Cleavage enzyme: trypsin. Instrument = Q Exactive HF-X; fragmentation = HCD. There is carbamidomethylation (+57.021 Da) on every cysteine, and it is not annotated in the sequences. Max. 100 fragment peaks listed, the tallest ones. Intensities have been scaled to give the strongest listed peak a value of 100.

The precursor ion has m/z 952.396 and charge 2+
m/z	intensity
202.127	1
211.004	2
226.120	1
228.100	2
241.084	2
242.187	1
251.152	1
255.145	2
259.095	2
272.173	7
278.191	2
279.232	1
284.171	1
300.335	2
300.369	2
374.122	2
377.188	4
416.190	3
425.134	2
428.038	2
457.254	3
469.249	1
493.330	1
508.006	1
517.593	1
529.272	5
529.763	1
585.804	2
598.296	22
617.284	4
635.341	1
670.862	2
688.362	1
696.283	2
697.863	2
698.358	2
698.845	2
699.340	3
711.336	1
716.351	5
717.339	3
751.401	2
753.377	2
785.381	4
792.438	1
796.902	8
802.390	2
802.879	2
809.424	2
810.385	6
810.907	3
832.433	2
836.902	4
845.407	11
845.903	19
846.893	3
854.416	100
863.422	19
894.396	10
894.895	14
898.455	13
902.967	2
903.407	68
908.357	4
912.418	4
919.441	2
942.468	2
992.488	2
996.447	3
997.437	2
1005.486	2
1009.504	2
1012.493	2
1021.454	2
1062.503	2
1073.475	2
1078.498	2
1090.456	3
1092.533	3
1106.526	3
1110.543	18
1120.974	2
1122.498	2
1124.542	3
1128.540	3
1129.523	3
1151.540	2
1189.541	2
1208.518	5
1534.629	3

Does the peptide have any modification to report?
Yes. Reportable: phosphorylation on S6 and phosphorylation on S10.

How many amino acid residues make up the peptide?
It has 16 residues.

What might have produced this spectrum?
DSGRLS[Phospho]PDLS[Phospho]VCGQPR (prob. 99%)

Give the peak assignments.
272.173 is y2; 457.254 is y4; 617.284 is y5; 716.351 is y6; 996.447 is y8; 1208.518 is y10; 894.895 is y15^2+; 416.190 is b4; 529.272 is b5; 696.283 is b6; 908.357 is b8; 1021.454 is b9; 255.145 is y2-NH3; 785.381 is y7-H3PO4; 898.455 is y8-H3PO4; 1110.543 is y10-H3PO4; 802.390 is y14-H3PO4^2+; 845.903 is y15-H3PO4^2+; 598.296 is b6-H3PO4; 810.385 is b8-H3PO4; 1090.456 is b10-H3PO4; 1189.541 is b11-H3PO4; 1534.629 is b14-H3PO4; 903.407 is precursor-H3PO4^2+; 226.120 is int. QP

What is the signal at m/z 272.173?
The signal at m/z 272.173 is annotated y2: the last 2 residues (PR), charge 1+.

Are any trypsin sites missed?
n = 1; after R4.

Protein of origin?
Serine/threonine-protein kinase haspin (HASPIN, Q8TF76), residues 142 to 157.

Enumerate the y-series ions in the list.
y2, y4, y5, y6, y8, y10 and y15.